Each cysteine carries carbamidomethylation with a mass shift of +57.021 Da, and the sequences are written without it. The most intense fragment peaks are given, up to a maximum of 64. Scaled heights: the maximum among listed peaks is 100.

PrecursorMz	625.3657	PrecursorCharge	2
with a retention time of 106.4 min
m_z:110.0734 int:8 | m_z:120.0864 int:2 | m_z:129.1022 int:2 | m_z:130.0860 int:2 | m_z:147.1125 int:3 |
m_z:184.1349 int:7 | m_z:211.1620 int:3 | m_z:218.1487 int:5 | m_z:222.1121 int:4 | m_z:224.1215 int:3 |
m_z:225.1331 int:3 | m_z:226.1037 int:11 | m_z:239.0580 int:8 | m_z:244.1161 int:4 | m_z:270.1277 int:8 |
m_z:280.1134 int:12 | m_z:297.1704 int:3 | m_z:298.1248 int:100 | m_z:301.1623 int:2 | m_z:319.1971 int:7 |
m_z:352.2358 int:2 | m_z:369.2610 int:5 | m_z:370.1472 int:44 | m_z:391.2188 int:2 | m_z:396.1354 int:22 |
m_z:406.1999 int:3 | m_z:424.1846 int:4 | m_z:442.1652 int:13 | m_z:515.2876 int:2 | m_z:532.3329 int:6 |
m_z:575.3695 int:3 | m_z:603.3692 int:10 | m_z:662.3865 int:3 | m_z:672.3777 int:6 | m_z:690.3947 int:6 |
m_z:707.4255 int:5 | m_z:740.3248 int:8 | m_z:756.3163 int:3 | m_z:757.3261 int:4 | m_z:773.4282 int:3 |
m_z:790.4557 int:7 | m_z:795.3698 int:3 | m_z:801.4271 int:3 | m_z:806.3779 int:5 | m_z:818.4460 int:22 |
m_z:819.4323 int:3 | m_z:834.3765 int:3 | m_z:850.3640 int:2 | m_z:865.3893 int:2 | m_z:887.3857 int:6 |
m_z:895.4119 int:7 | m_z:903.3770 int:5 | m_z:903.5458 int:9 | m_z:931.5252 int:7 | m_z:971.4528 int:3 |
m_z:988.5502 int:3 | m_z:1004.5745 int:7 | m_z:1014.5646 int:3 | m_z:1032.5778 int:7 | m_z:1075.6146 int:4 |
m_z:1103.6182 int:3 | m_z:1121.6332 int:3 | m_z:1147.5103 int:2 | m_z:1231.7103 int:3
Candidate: RVIYASQLTAK (0.80); or RVIYASQITAK (0.20)
The I/L forms fit the peaks equally well.
Fragment matches (top candidate):
818.45 → b7
603.37 → b5
319.20 → y3
790.46 → a7
931.53 → b8
1032.58 → b9
532.33 → b4
672.38 → b6-H2O
690.39 → b6
218.15 → y2
369.26 → b3
1075.61 → y10-H2O
1014.56 → b9-H2O
575.37 → a5
1103.62 → b10
801.43 → b7-NH3
147.11 → y1
515.29 → b4-NH3
129.10 → y1-H2O
130.09 → y1-NH3
352.24 → b3-NH3

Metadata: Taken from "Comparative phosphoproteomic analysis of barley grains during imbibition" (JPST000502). Sample details: organism: Hordeum vulgare; strain: Golden Promise; material: embryo; extract: phosphopeptide enrichment (HAMMOC, titania). Protein digestion was performed with trypsin. Spectra were acquired on TripleTOF 5600.